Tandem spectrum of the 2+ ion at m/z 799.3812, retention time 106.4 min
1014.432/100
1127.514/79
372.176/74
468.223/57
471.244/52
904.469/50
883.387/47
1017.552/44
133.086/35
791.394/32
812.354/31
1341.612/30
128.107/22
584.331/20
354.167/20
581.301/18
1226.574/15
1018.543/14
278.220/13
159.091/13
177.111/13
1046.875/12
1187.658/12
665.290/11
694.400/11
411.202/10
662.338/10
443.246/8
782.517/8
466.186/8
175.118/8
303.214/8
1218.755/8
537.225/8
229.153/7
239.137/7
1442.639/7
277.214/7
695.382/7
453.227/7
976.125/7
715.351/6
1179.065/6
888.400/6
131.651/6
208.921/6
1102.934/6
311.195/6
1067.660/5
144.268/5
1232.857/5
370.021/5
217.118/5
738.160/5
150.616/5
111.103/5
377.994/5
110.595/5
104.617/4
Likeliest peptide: [+42.0106]-ITDVIMAFQAMC[+57.0215]R
ID confidence: 0.99
Modifications: acetylation on the N-terminus and carbamidomethylation on C12 | Chemical formula: C68H112N18O20S3 | Monoisotopic mass: 1596.7462 Da | Mass error: +1.0 ppm | Matched intensity: 54% | Backbone bonds with an ion: 11 of 12 | Source protein: Myosin-11 (MYH11, P35749) | Measured neutral mass: 1596.748 Da
Identified fragments: 128.107: a(1)+, 175.118: y(1)+, 229.153: a(2)+, 239.137: b(2)-H2O+, 354.167: b(3)-H2O+, 372.176: b(3)+, 443.246: a(4)+, 453.227: b(4)-H2O+, 466.186: y(3)+, 471.244: b(4)+, 537.225: y(4)+, 584.331: b(5)+, 665.290: y(5)+, 812.354: y(6)+, 883.387: y(7)+, 1014.432: y(8)+, 1127.514: y(9)+, 1226.574: y(10)+, 1341.612: y(11)+, 1442.639: y(12)+

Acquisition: Organism: Homo sapiens. Enzyme: trypsin. Fragmented using HCD.